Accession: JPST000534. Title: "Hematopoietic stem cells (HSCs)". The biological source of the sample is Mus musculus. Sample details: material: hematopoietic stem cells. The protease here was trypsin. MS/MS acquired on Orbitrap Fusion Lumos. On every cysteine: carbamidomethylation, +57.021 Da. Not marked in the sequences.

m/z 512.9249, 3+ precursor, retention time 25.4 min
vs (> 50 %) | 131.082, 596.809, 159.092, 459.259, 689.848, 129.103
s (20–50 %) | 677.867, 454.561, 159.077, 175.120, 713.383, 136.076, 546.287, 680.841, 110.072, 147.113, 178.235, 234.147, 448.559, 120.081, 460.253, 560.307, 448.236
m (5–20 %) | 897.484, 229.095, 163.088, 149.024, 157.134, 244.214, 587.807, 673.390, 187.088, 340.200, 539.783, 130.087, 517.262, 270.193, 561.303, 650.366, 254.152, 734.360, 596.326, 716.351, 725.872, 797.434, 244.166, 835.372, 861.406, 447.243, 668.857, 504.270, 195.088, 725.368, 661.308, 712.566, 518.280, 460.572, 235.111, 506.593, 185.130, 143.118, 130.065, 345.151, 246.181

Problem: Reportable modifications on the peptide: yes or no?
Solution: No, there is none to report.

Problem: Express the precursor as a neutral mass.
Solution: Multiplying (m/z − 1.00728) by 3 gives a neutral mass of 1535.753 Da.

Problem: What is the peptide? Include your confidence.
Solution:
- SAWTGHSHLTPQSK: 0.99

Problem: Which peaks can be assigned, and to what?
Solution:
| m/z | ion |
|---|---|
| 131.082 | a2 |
| 596.809 | y11^2 |
| 159.092 | imm. W |
| 459.259 | y4 |
| 689.848 | y12^2 |
| 129.103 | y1-H2O |
| 159.077 | b2 |
| 546.287 | y10^2 |
| 680.841 | y12-H2O^2 |
| 110.072 | imm. H |
| 147.113 | y1 |
| 234.147 | y2 |
| 560.307 | y5 |
| 897.484 | y8 |
| 587.807 | y11-H2O^2 |
| 673.390 | y6 |
| 130.087 | y1-NH3 |
| 725.872 | y13^2 isotope |
| 195.088 | int. GH |
| 725.368 | y13^2 |

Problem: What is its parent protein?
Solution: Transcriptional regulator ERG (Erg, P81270), residues 265 to 278.

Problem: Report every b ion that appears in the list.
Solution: b2.